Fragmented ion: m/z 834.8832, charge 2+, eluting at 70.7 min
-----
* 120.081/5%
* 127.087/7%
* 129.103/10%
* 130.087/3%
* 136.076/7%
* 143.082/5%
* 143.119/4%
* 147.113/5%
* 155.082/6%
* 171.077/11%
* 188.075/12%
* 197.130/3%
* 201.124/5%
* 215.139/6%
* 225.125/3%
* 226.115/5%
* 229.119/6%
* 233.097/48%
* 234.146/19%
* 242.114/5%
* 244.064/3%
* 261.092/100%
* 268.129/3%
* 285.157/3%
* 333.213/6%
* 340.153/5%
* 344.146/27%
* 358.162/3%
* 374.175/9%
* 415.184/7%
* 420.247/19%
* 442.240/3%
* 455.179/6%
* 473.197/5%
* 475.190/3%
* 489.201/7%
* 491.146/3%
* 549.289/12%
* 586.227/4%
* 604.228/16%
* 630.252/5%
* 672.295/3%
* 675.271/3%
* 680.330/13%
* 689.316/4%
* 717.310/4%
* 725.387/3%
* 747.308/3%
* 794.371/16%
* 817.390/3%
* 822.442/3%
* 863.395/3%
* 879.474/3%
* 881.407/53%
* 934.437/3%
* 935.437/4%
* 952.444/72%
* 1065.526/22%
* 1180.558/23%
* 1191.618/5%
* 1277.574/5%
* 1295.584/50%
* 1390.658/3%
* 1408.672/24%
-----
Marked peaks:
- 147.113: y1
- 234.146: y2
- 333.213: y3
- 420.247: y4
- 549.289: y5
- 680.330: y6
- 794.371: y7
- 881.407: y8
- 952.444: y9
- 1065.526: y10
- 1180.558: y11
- 1295.584: y12
- 1408.672: y13
- 261.092: b2
- 374.175: b3
- 489.201: b4
- 604.228: b5
- 717.310: b6
- 129.103: y1-H2O
- 130.087: y1-NH3
- 863.395: y8-H2O
- 934.437: y9-H2O
- 1277.574: y12-H2O
- 1390.658: y13-H2O
- 233.097: a2
- 689.316: a6
- 201.124: internal ID-CO
- 229.119: internal ID
- 340.153: internal EID-H2O
- 344.146: internal IDD
- 358.162: internal EID
- 415.184: internal DDLA
Assignment: MEIDDLASNMESVSK - confident
Modifications: none | Molecular formula: C67H113N17O28S2 | Calculated mass: 1667.7382 Da | Mass error: +8.2 ppm | Matched intensity: 81% | Cleavages seen: 13 of 14 | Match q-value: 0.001 | Precursor neutral mass: 1667.752 Da

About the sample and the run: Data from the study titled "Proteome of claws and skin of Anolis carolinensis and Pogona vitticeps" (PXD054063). Species listed for the study: Anolis carolinensis and Pogona vitticeps. Sample details: material: back skin. enzyme=trypsin. Mass spectrometer: Orbitrap Exploris 480. Fragmentation method: HCD.